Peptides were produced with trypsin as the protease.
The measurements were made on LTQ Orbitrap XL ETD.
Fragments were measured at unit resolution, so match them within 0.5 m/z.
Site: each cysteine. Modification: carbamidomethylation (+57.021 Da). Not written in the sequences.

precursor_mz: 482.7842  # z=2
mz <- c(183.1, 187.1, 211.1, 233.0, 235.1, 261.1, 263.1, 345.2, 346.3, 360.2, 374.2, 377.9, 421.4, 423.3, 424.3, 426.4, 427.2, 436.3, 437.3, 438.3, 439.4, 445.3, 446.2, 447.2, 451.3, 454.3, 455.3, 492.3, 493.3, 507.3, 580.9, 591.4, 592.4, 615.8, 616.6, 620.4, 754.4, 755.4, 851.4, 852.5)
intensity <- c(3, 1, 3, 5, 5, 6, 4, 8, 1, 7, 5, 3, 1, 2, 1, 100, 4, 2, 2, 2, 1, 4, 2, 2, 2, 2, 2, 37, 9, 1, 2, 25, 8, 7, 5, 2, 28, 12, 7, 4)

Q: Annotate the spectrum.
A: 345.2: y(3), 492.3: y(4), 591.4: y(5), 754.4: y(6), 377.9: y(6)²⁺, 851.4: y(7), 426.4: y(7)²⁺, 211.1: b(2), 374.2: b(3), 455.3: b(4)-H2O, 183.1: a(2), 445.3: a(4), 493.3: y(4)+i, 592.4: y(5)+i, 755.4: y(6)+i, 852.5: y(7)+i

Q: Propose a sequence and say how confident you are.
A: LPYVFGLR
Probability: 0.99
Runners-up: none found

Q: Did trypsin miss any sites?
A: Count: 0.

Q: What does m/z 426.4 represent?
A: m/z 426.4 is assigned as y(7)²⁺, that is, the last 7 residues (PYVFGLR), charge 2+.

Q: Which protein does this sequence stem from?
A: Calpain-like cysteine peptidase (TCDM_09423, V5BEL3), residues 621 to 628.